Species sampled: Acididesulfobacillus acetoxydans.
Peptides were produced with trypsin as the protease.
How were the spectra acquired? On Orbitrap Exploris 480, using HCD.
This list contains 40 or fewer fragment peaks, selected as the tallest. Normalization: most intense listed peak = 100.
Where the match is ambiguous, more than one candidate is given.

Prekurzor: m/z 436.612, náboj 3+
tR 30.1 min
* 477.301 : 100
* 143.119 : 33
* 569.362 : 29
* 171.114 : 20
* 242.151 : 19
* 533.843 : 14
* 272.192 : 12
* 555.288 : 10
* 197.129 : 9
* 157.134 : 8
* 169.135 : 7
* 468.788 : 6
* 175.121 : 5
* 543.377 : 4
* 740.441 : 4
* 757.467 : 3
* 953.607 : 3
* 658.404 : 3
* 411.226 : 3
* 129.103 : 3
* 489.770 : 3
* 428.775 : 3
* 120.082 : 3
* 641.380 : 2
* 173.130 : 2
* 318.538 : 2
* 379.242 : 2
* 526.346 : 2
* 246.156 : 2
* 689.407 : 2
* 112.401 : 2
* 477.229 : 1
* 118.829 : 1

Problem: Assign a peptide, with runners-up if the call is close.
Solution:
  GLALPVVDLRVR - very high, 99%

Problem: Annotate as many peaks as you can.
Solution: 175.121: y1, 543.377: y4, 272.192: y4 2+, 658.404: y5, 757.467: y6, 379.242: y6 2+, 428.775: y7 2+, 477.301: y8 2+, 533.843: y9 2+, 569.362: y10 2+, 171.114: b2, 242.151: b3, 526.346: y4-NH3, 641.380: y5-NH3, 740.441: y6-NH3, 468.788: y8-NH3 2+, 143.119: a2, 169.135: internal-PV-CO, 197.129: internal-PV, 411.226: internal-PVVD

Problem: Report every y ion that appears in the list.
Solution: y1, y4, y5, y6, y7, y8, y9 and y10.

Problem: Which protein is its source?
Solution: CheW-like domain protein (DEACI_0243, A0A8S0X154), residues 49 to 60.

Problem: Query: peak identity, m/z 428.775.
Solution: m/z 428.775 is due to y7 2+, that is, the last 7 residues (VVDLRVR), charge 2+.

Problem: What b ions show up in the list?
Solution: b2 and b3.